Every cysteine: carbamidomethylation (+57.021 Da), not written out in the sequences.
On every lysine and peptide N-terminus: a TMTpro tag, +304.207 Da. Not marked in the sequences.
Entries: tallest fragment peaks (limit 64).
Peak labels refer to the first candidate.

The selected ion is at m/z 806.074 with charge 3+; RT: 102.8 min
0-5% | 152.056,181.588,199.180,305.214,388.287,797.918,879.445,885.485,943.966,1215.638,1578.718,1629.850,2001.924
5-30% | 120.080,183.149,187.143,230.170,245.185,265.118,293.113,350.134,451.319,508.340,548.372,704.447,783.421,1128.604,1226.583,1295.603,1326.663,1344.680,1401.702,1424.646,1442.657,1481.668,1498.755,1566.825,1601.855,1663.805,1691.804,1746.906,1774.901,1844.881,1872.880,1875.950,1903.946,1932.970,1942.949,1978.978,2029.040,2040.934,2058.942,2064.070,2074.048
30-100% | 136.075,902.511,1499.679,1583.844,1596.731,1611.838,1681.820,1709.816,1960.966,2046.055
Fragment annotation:
y2 245.19
b3 704.45
b7 1226.58
b9 1442.66
b10 1499.68
b11 1596.73
b12 1709.82
b13 1872.88
b14 2001.92
b15 2058.94
b5-H3PO4 902.51
b7-H3PO4 1128.60
b8-H3PO4 1215.64
b8-H2O 1295.60
b9-H3PO4 1344.68
b9-H2O 1424.65
b10-H3PO4 1401.70
b10-H2O 1481.67
b11-H3PO4 1498.76
b11-H2O 1578.72
b12-H3PO4 1611.84
b12-H2O 1691.80
b13-H3PO4 1774.90
b14-H3PO4 1903.95
b15-H3PO4 1960.97
b15-H2O 2040.93
b16-H3PO4 2074.05
a12 1681.82
a13 1844.88
internal YE-CO 265.12
internal YE 293.11
internal YEG 350.13
imm(Y) 136.08
tag ion 305.21
Peptide call: SRRES(+79.97)PESEGPIYEGLIL
Match confidence: near certain
Runners-up: none in contention
Molecular formula: C96[13C]7H168N25[15N]2O37P; Protein: Vacuolar protein sorting-associated protein 35 (Vps35, Q9EQH3); Residues: 779-796; Stretches of unproven order: S1-R3, E4-E7, S8-E9

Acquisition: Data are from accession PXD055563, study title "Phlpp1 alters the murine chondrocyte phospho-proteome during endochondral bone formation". The sample was sourced from Mus musculus. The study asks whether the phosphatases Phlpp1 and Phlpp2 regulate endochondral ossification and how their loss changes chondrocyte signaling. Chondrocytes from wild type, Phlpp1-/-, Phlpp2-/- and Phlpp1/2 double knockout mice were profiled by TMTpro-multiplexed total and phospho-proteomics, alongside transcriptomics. Sample details: material: chondrocytes; extract: phosphopeptide enriched (Fe-NTA); fraction: 02. Cleavage enzyme: trypsin. For these measurements the instrument was Orbitrap Fusion Lumos.